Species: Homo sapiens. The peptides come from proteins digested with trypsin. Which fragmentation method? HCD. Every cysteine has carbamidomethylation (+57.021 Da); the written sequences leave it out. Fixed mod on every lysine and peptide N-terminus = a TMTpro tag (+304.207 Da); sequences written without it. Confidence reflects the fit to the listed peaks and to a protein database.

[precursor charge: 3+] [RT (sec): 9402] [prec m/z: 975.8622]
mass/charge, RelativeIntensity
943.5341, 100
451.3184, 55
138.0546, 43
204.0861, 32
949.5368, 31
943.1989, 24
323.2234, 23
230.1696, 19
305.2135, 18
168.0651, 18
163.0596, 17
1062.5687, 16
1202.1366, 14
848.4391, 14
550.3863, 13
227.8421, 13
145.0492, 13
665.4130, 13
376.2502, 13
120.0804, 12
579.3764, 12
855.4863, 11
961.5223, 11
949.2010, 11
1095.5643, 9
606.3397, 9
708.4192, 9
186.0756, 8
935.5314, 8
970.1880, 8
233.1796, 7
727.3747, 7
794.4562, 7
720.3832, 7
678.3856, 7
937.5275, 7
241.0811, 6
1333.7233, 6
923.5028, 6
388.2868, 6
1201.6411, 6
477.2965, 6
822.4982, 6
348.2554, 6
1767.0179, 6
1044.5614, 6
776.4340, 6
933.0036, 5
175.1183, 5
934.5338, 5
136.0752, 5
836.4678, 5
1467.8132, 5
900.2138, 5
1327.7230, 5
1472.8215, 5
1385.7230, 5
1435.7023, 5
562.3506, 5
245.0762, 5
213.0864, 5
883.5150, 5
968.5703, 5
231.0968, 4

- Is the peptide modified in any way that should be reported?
  Yes. To report: phosphorylation on S16.

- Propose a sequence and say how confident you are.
  ATENQLTPLSLPPRNS(ph)LGNSK (good) / ATENQLTPLSLPPRNSLGNS(ph)K (speculative)

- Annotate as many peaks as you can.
  y1 +K: 451.32
y5: 822.50
y10^2+: 727.37
b1 +A: 376.25
b2 +T: 477.30
b3 +E: 606.34
b4 +N: 720.38
b5 +Q: 848.44
b6 +L: 961.52
b7 +T: 1062.57
b11: 1472.82
y10-H3PO4^2+: 678.39
y14-H3PO4^2+: 883.52
y14-H2O^2+: 923.50
b7-H2O: 1044.56
a1: 348.26
precursor-H3PO4^3+: 943.20
precursor-NH3^3+: 970.19
tag ion: 305.21

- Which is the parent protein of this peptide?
  Pleckstrin homology-like domain family B member 2 (PHLDB2, Q86SQ0), residues 262 to 282.

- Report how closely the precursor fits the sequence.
  Theoretical m/z = 975.8612, thus error = +1.0 ppm.